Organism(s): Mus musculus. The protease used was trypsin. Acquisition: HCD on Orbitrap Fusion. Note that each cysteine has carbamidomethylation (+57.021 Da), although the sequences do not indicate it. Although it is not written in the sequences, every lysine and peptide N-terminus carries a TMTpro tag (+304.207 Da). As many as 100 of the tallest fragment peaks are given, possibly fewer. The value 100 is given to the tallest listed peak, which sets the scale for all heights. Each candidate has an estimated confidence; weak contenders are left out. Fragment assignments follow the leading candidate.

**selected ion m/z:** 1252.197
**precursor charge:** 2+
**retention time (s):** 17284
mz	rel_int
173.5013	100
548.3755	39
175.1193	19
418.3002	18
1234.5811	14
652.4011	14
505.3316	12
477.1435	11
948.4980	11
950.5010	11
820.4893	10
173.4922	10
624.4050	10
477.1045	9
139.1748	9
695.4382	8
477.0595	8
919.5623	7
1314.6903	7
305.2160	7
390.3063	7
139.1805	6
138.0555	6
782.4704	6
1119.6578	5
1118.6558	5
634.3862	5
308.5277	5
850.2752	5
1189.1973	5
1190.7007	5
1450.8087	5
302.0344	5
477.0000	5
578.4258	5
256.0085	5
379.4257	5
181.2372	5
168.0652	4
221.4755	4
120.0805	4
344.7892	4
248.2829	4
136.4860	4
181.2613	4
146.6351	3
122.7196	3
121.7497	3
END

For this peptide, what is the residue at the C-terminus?
K, that is, lysine.

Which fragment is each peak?
  548.38 y2
  695.44 y3
  782.47 y4
  1314.69 y9
  418.30 b1
  505.33 b2
  652.40 b3
  820.49 b5
  919.56 b6
  1118.66 b8
  634.39 b3-18
  390.31 a1
  624.41 a3
  120.08 immonium F
  305.22 whole tag
  1119.66 b8 M+1

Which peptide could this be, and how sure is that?
1. ISFPAVQAAPSFSNSFPK, near certain

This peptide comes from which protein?
Tryptophan--tRNA ligase, cytoplasmic (Wars1, P32921), residues 282 to 299.

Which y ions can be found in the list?
y2, y3, y4 and y9.